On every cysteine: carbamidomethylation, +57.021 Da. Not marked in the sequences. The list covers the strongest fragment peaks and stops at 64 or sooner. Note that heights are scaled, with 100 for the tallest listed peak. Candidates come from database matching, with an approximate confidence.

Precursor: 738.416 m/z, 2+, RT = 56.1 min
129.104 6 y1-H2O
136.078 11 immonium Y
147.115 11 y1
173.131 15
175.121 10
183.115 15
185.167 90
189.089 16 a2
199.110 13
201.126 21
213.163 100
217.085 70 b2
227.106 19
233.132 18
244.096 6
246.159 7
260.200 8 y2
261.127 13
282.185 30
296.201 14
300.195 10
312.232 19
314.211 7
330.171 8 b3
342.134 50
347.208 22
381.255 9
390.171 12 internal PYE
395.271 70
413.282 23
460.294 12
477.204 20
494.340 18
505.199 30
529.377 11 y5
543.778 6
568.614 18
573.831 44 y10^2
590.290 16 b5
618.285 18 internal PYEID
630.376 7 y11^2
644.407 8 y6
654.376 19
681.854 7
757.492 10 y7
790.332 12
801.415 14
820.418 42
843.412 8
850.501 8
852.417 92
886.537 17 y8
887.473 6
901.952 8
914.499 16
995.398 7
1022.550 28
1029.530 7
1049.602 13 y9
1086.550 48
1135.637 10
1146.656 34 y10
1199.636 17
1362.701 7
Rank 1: SELPYEIDGIVIK
Confidence: confident, 99%
Other contenders: none close
Modified residues: none
Intensity explained: 23%
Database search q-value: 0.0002
From protein: DNA ligase (ligA, A0A7Z8D0D8)
Residues: 278-290
Protein's organism: Carnobacterium divergens
Precursor neutral mass: 1474.817 Da

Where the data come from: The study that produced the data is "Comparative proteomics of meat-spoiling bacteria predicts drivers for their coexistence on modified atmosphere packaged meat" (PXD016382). Experimental condition: material: bacterial cells; medium: meat simulation medium; time: exponential growth phase. Protease: trypsin. The mass spectrometer used was Q Exactive HF-X, with HCD as the fragmentation method.